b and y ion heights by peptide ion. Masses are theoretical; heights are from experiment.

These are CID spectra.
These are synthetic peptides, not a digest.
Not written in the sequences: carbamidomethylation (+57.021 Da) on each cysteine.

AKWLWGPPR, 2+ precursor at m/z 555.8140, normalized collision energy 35
175.119 15 y1
200.139 18 b2
250.155 1 b4^2+
272.172 27 y2
343.195 21 b5^2+
363.208 3 y6^2+
369.224 41 y3
386.219 34 b3
420.232 6 b7^2+
426.246 95 y4
456.248 18 y7^2+
499.303 66 b4
520.295 52 y8^2+
612.325 100 y5
685.382 92 b5
725.409 61 y6
742.404 33 b6
839.456 37 b7
911.489 87 y7
936.509 16 b8
1039.584 1 y8

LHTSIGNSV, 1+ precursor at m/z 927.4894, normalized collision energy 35
319.161 3 y3
352.198 15 b3
376.183 7 y4
439.230 12 b4
489.267 26 y5
552.314 56 b5
576.299 22 y6
609.336 25 b6
677.346 62 y7
723.378 70 b7
810.410 100 b8
814.405 21 y8

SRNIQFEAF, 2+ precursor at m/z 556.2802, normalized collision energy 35
166.086 12 y1
236.137 1 b4^2+
237.123 23 y2
244.140 1 b2
300.167 2 b5^2+
358.183 1 b3
366.166 8 y3
373.701 2 b6^2+
438.222 7 b7^2+
471.267 11 b4
473.741 100 b8^2+
513.234 24 y4
599.326 33 b5
641.293 4 y5
746.394 16 b6
754.377 1 y6
868.420 1 y7
875.437 45 b7
946.474 33 b8

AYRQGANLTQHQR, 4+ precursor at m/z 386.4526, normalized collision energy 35
147.417 1 y3^3+
152.092 1 y2^2+
175.119 2 y1
190.103 1 y4^3+
196.108 1 b3^2+
220.622 2 y3^2+
223.786 1 y5^3+
235.108 5 b2
260.137 4 b4^2+
261.480 1 y6^3+
284.651 1 y4^2+
288.648 5 b5^2+
299.495 5 y7^3+
303.178 6 y2
323.174 3 y8^3+
324.167 14 b6^2+
335.175 15 y5^2+
342.181 2 y9^3+
381.188 2 b7^2+
391.717 6 y6^2+
414.211 1 b11^3+
436.901 100 y11^3+
440.236 20 y3
448.738 94 y7^2+
456.897 2 b12^3+
484.257 13 y8^2+
488.254 3 b9^2+
491.255 69 y12^3+
512.768 13 y9^2+
519.267 3 b4
552.283 1 b10^2+
568.295 6 y4
576.289 5 b5
576.797 5 y10^2+
647.326 3 b6
669.343 5 y5
761.369 1 b7
782.427 1 y6
874.453 1 b8
896.470 1 y7

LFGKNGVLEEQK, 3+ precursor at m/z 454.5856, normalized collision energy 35
138.089 1 y2^2+
147.113 1 y1
223.642 1 b4^2+
261.160 27 b2
267.132 1 y4^2+
275.171 5 y2
280.663 1 b5^2+
309.174 1 b6^2+
318.181 1 b3
323.674 19 y5^2+
358.708 13 b7^2+
373.208 1 y6^2+
401.719 4 y7^2+
404.214 6 y3
415.250 5 b8^2+
446.276 3 b4
458.740 1 y8^2+
479.771 2 b9^2+
522.788 1 y9^2+
533.257 21 y4
560.319 2 b5
608.322 1 b11^2+
617.341 5 b6
624.833 100 y11^2+
646.341 38 y5
716.409 11 b7
745.409 1 y6
802.430 1 y7
829.493 1 b8
916.473 2 y8
958.536 1 b9
1101.590 1 y10

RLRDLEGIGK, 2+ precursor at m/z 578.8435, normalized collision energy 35
204.134 7 y2
270.192 5 b2
308.687 1 y6^2+
317.218 4 y3
327.706 1 b5^2+
366.200 3 y7^2+
374.240 35 y4
392.227 26 b6^2+
420.738 21 b7^2+
426.294 15 b3
444.251 12 y8^2+
477.280 24 b8^2+
503.282 8 y5
505.791 58 b9^2+
541.320 70 b4
616.366 100 y6
654.405 7 b5
731.393 10 y7
783.447 14 b6
840.469 3 b7
887.495 3 y8
953.553 2 b8
1000.579 3 y9
1010.574 6 b9

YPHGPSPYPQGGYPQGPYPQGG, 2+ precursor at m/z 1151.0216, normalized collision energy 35
358.172 15 y4
398.182 1 b3
455.204 1 b4
521.235 2 y5
552.257 1 b5
618.288 5 y6
639.289 6 b6
675.310 21 y7
701.315 1 b13^2+
736.341 1 b7
803.368 1 y8
813.870 1 b15^2+
842.381 2 b16^2+
890.908 3 b17^2+
899.405 28 b8
900.421 100 y9
972.439 23 b18^2+
996.457 1 b9
1020.964 6 y20^2+
1020.966 6 b19^2+
1063.484 7 y10
1069.490 3 y21^2+
1084.995 43 b20^2+
1113.506 18 b21^2+
1120.506 3 y11
1124.516 12 b10
1177.527 5 y12
1181.537 5 b11
1238.559 8 b12
1305.586 1 y13
1401.622 98 b13
1402.639 69 y14
1498.675 2 b14
1565.702 1 y15
1626.734 33 b15
1662.755 6 y16
1683.755 18 b16
1749.787 1 y17
1780.808 2 b17
1846.839 1 y18
1903.861 3 y19
1943.871 36 b18

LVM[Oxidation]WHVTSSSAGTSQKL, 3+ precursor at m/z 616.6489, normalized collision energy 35
213.160 12 b2
238.147 1 y4^2+
260.197 9 y2
288.671 2 y5^2+
317.182 3 y6^2+
342.170 5 b5^2+
352.701 5 y7^2+
360.195 11 b3
388.255 9 y3
391.705 12 b6^2+
396.217 8 y8^2+
442.228 17 b7^2+
475.287 22 y4
483.249 9 y10^2+
485.744 31 b8^2+
529.260 24 b9^2+
533.772 16 y11^2+
546.274 27 b4
572.776 54 b10^2+
576.335 24 y5
583.307 14 y12^2+
608.295 99 b11^2+
633.357 84 y6
636.806 7 b12^2+
651.836 1 y13^2+
683.333 8 b5
687.330 20 b13^2+
704.394 33 y7
730.846 9 b14^2+
744.876 27 y14^2+
782.402 10 b6
791.426 21 y8
794.875 23 b15^2+
818.393 100 y15^2+
858.922 62 b16^2+
878.458 7 y9
883.449 15 b7
965.490 7 y10
970.482 9 b8
1057.514 3 b9
1066.537 6 y11
1144.546 2 b10
1165.606 1 y12
1215.583 3 b11
1302.665 1 y13
1373.652 1 b13

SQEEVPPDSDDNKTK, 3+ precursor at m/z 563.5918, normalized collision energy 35
216.098 10 b2
245.653 1 y4^2+
248.160 1 y2
303.166 1 y5^2+
345.140 3 b3
360.680 1 y6^2+
376.255 1 y3
404.196 2 y7^2+
461.709 1 y8^2+
474.183 2 b4
490.298 1 y4
510.236 3 y9^2+
558.762 3 y10^2+
573.251 2 b5
605.325 1 y5
608.296 12 y11^2+
670.304 1 b6
672.818 17 y12^2+
720.352 1 y6
721.307 1 b13^2+
737.339 100 y13^2+
771.831 1 b14^2+
807.384 1 y7
882.384 1 b8
922.411 1 y8
969.416 1 b9
1019.464 1 y9
1084.443 1 b10
1116.517 1 y10
1199.470 1 b11
1215.585 1 y11

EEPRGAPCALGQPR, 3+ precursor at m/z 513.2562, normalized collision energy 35
175.119 1 y1
200.619 1 y3^2+
229.130 1 y4^2+
256.627 1 b4^2+
259.092 3 b2
272.172 11 y2
285.672 12 y5^2+
320.656 1 b6^2+
321.190 4 y6^2+
356.145 1 b3
369.182 7 b7^2+
400.230 8 y3
401.205 2 y7^2+
449.732 57 y8^2+
457.252 100 y4
484.716 17 b9^2+
485.250 7 y9^2+
541.258 18 b10^2+
569.769 2 b11^2+
570.336 37 y5
591.812 1 y11^2+
633.798 5 b12^2+
640.305 37 b6
640.338 37 y12^2+
641.373 30 y6
682.325 2 b13^2+
704.859 1 y13^2+
737.358 1 b7
801.404 2 y7
897.388 1 b8
898.456 2 y8
968.425 2 b9
969.493 1 y9
1026.515 1 y10
1081.510 1 b10

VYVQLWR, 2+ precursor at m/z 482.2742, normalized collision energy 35
175.119 4 y1
263.139 44 b2
301.674 1 y4^2+
351.208 11 y5^2+
361.198 21 y2
362.207 16 b3
432.740 4 y6^2+
474.282 18 y3
490.266 2 b4
602.341 36 y4
603.350 20 b5
701.409 100 y5
789.429 5 b6
864.473 6 y6

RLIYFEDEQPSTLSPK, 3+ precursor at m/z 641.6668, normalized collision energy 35
222.644 1 y4^2+
244.166 5 y2
270.192 1 b2
273.168 1 y5^2+
316.684 1 y6^2+
347.208 2 b5^2+
365.211 1 y7^2+
383.277 12 b3
444.282 3 y4
469.243 3 b7^2+
493.761 1 y9^2+
545.329 3 y5
546.340 13 b4
597.793 39 b9^2+
615.796 2 y11^2+
632.361 5 y6
646.320 1 b10^2+
689.836 2 b11^2+
693.408 14 b5
729.414 100 y7
740.359 3 b12^2+
770.862 1 y13^2+
822.451 18 b6
827.404 1 y14^2+
840.417 20 b14^2+
857.473 11 y8
888.944 1 b15^2+
937.478 10 b7
986.515 1 y9
1066.520 8 b8
1101.542 2 y10
1194.579 13 b9
1230.585 1 y11
1377.653 1 y12
1378.664 1 b11
1479.711 1 b12

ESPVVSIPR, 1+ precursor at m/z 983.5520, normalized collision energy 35
272.172 1 y2
314.135 1 b3
385.256 4 y3
413.203 3 b4
472.288 5 y4
512.271 4 b5
571.356 4 y5
599.304 2 b6
670.425 1 y6
712.388 4 b7
767.477 14 y7
809.440 1 b8
854.509 100 y8